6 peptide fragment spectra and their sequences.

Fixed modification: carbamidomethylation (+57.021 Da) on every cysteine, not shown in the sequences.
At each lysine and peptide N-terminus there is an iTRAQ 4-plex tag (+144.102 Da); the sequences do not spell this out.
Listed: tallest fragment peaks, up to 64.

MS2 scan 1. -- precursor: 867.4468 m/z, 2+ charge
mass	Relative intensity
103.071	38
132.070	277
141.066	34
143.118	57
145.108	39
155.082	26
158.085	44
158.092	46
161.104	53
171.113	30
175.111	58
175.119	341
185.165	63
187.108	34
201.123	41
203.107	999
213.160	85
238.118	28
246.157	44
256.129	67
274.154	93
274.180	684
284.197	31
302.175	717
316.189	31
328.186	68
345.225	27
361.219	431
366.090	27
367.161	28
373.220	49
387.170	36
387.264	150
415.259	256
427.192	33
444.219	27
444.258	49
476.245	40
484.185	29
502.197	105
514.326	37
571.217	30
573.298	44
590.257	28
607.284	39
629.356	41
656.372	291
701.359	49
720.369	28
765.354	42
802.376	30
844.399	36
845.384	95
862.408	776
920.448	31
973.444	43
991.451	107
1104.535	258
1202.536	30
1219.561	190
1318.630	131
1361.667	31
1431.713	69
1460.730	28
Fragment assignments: 145.11 -> whole tag | 158.09 -> y1-NH3 | 175.12 -> y1 | 246.16 -> a1 | 274.15 -> b1 | 345.23 -> a2 | 373.22 -> b2 | 427.19 -> y4-NH3 | 444.22 -> y4 | 444.26 -> b3 | 573.30 -> b4 | 590.26 -> y5-NH3 | 607.28 -> y5 | 701.36 -> b5 | 720.37 -> y6 | 920.45 -> y8 | 1361.67 -> y12 | 1460.73 -> y13
What it could be:
1. EVAEQLAEIYGPDR - fairly confident
Error: +2.1 ppm
Protein: Dolichol-phosphate mannosyltransferase subunit 1 (Dpm1, O70152)
Location: 73-86

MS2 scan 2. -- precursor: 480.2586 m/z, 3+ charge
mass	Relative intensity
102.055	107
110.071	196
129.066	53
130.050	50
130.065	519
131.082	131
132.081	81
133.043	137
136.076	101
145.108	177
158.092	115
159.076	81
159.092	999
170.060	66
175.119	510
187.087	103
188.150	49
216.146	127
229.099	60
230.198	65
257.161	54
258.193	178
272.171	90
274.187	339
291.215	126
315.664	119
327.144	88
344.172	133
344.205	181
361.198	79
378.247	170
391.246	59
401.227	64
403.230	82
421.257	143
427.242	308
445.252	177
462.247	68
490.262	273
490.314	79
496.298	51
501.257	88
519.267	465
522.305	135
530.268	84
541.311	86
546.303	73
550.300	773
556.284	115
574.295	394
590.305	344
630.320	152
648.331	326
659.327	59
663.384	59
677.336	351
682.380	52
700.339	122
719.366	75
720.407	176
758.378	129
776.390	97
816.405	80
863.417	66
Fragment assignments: 102.06 -> imm(E) | 136.08 -> imm(Y) | 145.11 -> whole tag | 158.09 -> y1-NH3 | 175.12 -> y1 | 230.20 -> a1 | 257.16 -> y2-NH3 | 258.19 -> b1 | 274.19 -> y2 | 315.66 -> y6-H2O 2+ | 403.23 -> y3 | 421.26 -> b2 | 490.26 -> y4 | 522.31 -> a3 | 550.30 -> b3 | 630.32 -> y6-H2O | 648.33 -> y6 | 663.38 -> b4 | 719.37 -> y7 | 720.41 -> b5 | 758.38 -> y8-H2O | 776.39 -> y8
What it could be:
1. LYEIGAGTSEVR - confident
Error: -3.2 ppm
Protein: Isovaleryl-CoA dehydrogenase, mitochondrial (Ivd, Q9JHI5)
Location: 400-411

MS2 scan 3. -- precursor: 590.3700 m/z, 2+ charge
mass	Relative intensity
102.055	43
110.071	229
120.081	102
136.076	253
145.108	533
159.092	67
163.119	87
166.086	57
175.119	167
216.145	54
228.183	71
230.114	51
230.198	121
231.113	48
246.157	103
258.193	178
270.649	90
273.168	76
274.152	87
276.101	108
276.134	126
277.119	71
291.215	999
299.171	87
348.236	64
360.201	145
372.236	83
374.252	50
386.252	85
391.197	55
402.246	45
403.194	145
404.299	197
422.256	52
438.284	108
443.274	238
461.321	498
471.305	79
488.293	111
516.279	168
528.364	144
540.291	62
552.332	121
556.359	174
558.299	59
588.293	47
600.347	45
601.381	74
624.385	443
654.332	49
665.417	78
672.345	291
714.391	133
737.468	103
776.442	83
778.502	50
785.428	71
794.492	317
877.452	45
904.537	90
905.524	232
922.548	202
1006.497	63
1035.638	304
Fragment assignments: 136.08 -> imm(Y) | 145.11 -> whole tag | 230.20 -> a1 | 258.19 -> b1 | 291.22 -> y1 | 299.17 -> int QGL | 386.25 -> b2 | 391.20 -> int GLYG | 404.30 -> y2 | 443.27 -> b3 | 461.32 -> y3 | 528.36 -> a4 | 556.36 -> b4 | 624.39 -> y4 | 737.47 -> y5 | 776.44 -> b6 | 794.49 -> y6 | 905.52 -> y7-NH3 | 922.55 -> y7
What it could be:
1. IQGLYGIK - confident
Error: -1.0 ppm
Protein: L-lactate dehydrogenase (Ldhal6b, Q8BVP2)
Location: 327-334

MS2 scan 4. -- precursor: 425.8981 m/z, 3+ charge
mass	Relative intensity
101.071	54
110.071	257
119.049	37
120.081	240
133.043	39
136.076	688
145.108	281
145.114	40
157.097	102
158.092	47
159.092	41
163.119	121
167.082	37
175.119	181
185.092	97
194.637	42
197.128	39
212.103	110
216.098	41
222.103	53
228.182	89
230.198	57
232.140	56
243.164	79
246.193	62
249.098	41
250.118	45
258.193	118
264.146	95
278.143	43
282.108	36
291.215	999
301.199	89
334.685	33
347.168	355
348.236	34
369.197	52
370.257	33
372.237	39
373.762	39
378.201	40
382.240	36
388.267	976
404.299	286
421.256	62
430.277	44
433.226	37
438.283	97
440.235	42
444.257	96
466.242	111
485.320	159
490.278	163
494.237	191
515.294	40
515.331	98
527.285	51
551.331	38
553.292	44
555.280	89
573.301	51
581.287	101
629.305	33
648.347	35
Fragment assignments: 101.07 -> imm(Q) | 120.08 -> imm(F) | 136.08 -> imm(Y) | 145.11 -> whole tag | 232.14 -> b1 | 291.22 -> y1 | 347.17 -> b2 | 404.30 -> y2 | 466.24 -> a3 | 494.24 -> b3 | 515.33 -> y3-NH3
What it could be:
1. SDFYSQLK - fairly confident
Error: -2.0 ppm
Protein: Coiled-coil domain-containing protein 27 (Ccdc27, Q3V036)
Location: 606-613

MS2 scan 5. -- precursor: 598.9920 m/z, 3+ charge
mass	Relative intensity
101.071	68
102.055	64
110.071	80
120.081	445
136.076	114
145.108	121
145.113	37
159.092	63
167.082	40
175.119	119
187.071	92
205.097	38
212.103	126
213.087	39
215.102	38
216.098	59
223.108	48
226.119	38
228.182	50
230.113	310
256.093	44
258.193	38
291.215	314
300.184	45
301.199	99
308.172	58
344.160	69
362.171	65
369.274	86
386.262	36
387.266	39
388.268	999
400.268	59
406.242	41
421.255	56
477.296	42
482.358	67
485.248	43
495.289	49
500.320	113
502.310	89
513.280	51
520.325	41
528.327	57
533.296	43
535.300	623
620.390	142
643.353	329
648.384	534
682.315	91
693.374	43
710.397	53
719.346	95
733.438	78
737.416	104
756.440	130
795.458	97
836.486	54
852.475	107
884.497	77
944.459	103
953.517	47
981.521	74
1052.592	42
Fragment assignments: 101.07 -> imm(Q) | 102.06 -> imm(E) | 120.08 -> imm(F) | 136.08 -> imm(Y) | 145.11 -> whole tag | 187.07 -> int GE | 205.10 -> int FG | 212.10 -> int PN | 216.10 -> int SQ | 226.12 -> int QP | 291.22 -> y1 | 300.18 -> y4 2+ | 308.17 -> b1 | 388.27 -> y2 | 421.26 -> b2 | 502.31 -> y3 | 535.30 -> b3 | 620.39 -> a4 | 648.38 -> b4 | 710.40 -> y5-NH3 | 795.46 -> b5 | 852.48 -> b6 | 953.52 -> a7 | 981.52 -> b7
What it could be:
1. YLNIFGESQPNPK - confident
Error: -0.8 ppm
Protein: Electrogenic aspartate/glutamate antiporter SLC25A13, mitochondrial (Slc25a13, Q9QXX4)
Location: 44-56

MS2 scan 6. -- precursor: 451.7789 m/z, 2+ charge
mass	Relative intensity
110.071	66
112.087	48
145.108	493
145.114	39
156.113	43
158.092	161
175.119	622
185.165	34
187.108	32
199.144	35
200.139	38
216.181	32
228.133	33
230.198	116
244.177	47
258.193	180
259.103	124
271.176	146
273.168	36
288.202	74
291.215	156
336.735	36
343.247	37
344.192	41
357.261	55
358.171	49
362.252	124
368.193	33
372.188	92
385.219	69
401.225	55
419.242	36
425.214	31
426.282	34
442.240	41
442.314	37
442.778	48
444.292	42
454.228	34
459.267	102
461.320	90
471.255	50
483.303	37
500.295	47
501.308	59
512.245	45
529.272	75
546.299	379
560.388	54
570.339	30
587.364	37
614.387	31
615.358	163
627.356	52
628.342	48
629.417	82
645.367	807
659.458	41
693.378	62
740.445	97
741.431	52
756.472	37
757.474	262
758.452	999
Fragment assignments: 112.09 -> imm(R-NH3) | 145.11 -> whole tag | 158.09 -> y1-NH3 | 175.12 -> y1 | 187.11 -> int VS | 200.14 -> int NL-CO | 228.13 -> int NL | 230.20 -> a1 | 258.19 -> b1 | 259.10 -> int SGN | 271.18 -> y2-NH3 | 288.20 -> y2 | 357.26 -> b2 | 358.17 -> int VSGN | 372.19 -> int SGNL | 385.22 -> y3-NH3 | 426.28 -> b3-H2O | 442.24 -> y4-NH3 | 442.78 -> precursor-H2O 2+ | 444.29 -> b3 | 459.27 -> y4 | 483.30 -> b4-H2O | 529.27 -> y5-NH3 | 546.30 -> y5 | 587.36 -> a5 | 615.36 -> b5 | 627.36 -> y6-H2O | 628.34 -> y6-NH3 | 645.37 -> y6
What it could be:
1. IVSGNLR - confident
Error: -3.8 ppm
Protein: UTP--glucose-1-phosphate uridylyltransferase (Ugp2, Q91ZJ5)
Location: 498-504

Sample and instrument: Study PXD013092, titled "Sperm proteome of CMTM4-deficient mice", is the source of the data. The sample was sourced from Mus musculus. Proteolysis: trypsin. Run on Q Exactive.